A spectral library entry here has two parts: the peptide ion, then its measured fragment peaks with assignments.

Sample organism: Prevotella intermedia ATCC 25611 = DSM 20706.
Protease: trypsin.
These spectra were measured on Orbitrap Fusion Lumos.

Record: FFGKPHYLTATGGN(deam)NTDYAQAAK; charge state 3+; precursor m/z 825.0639
* 120.080 -> 100 [immonium F]
* 129.102 -> 92 [y1-H2O]
* 267.149 -> 56 [a2]
* 136.075 -> 42 [immonium Y]
* 147.113 -> 33 [y1]
* 1210.540 -> 28 [y12]
* 981.461 -> 28 [y9]
* 867.421 -> 26 [y8]
* 766.372 -> 25 [y7]
* 794.412 -> 25
* 186.124 -> 25 [int(GK)]
* 235.119 -> 24 [int(PH)]
* 295.144 -> 23 [b2]
* 1153.524 -> 22 [y11]
* 651.347 -> 20 [y6]
* 488.284 -> 20 [y5]
* 583.299 -> 20
* 110.071 -> 19 [immonium H]
* 218.150 -> 19 [y2]
* 1311.586 -> 17 [y13]
* 175.119 -> 17
* 793.920 -> 15
* 696.382 -> 14
* 398.183 -> 13 [int(PHY)]
* 130.086 -> 13 [y1-NH3]
* 178.243 -> 13
* 240.134 -> 13
* 289.188 -> 12 [y3]
* 173.092 -> 12 [int(TA)]
* 990.514 -> 12 [b8]
* 511.266 -> 12 [int(PHYL)]
* 1023.495 -> 12
* 258.145 -> 12
* 417.244 -> 11 [y4]
* 1163.597 -> 11
* 819.397 -> 11 [prec-NH3(3+)]
* 868.444 -> 10
* 159.076 -> 10 [int(TG)]
* 983.477 -> 10
* 715.370 -> 10
* 537.282 -> 10 [b9-H2O(2+)]
* 269.160 -> 10
* 969.514 -> 10
* 400.219 -> 9 [y4-NH3]
* 694.369 -> 9
* 1157.062 -> 9
* 226.118 -> 9
* 851.919 -> 9
* 1096.481 -> 9 [y10]
* 680.323 -> 9
* 797.429 -> 9
* 297.155 -> 9
* 585.370 -> 8
* 197.129 -> 8
* 185.128 -> 8
* 741.470 -> 8
* 815.421 -> 8
* 815.873 -> 8
* 819.744 -> 8
* 502.202 -> 8
* 305.183 -> 8
* 157.133 -> 8
* 722.354 -> 8
* 612.315 -> 7 [int(PHYLT)]
Certainty: 90%
Competing matches: FFGKPHYLTATGGNN(deam)TDYAQAAK: 10%

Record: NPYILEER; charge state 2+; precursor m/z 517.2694
* 86.096 -> 100 [immonium L/I]
* 546.288 -> 90 [y4]
* 659.372 -> 81 [y5]
* 136.075 -> 62 [immonium Y]
* 822.436 -> 53 [y6]
* 129.102 -> 49
* 185.165 -> 41
* 500.245 -> 40
* 304.162 -> 30 [y2]
* 175.119 -> 28 [y1]
* 299.102 -> 26
* 433.205 -> 25 [y3]
* 460.250 -> 22 [y7(2+)]
* 147.112 -> 22
* 233.128 -> 22 [int(PY-CO)]
* 535.288 -> 21
* 261.124 -> 16 [int(PY)]
* 271.107 -> 16
* 120.080 -> 16
* 130.086 -> 15
* 358.139 -> 15 [b3-NH3]
* 375.166 -> 14 [b3]
* 110.071 -> 14
* 201.123 -> 14
* 212.103 -> 13 [b2]
* 213.159 -> 13
* 199.180 -> 12
* 920.476 -> 12
* 84.080 -> 11
* 249.160 -> 11 [int(YI-CO)]
* 341.113 -> 11
* 215.140 -> 11
* 184.108 -> 11 [a2]
* 819.438 -> 10
* 195.076 -> 10 [b2-NH3]
* 357.154 -> 10 [b3-H2O]
* 615.308 -> 9
* 514.273 -> 9
* 86.093 -> 9
* 173.128 -> 8
* 260.197 -> 8
* 519.122 -> 7
* 116.070 -> 7
* 814.456 -> 7
* 205.099 -> 7
* 139.963 -> 7
* 187.072 -> 7
* 392.691 -> 6
* 187.107 -> 6
* 380.499 -> 6
* 85.868 -> 6
* 436.639 -> 6
* 277.153 -> 6 [int(YI)]
* 166.498 -> 6
* 109.387 -> 6
* 184.769 -> 6
* 272.156 -> 6
* 108.168 -> 6
* 257.159 -> 6
* 753.845 -> 6
* 169.060 -> 6
* 135.780 -> 6
* 100.742 -> 6
* 644.343 -> 6
Certainty: 99%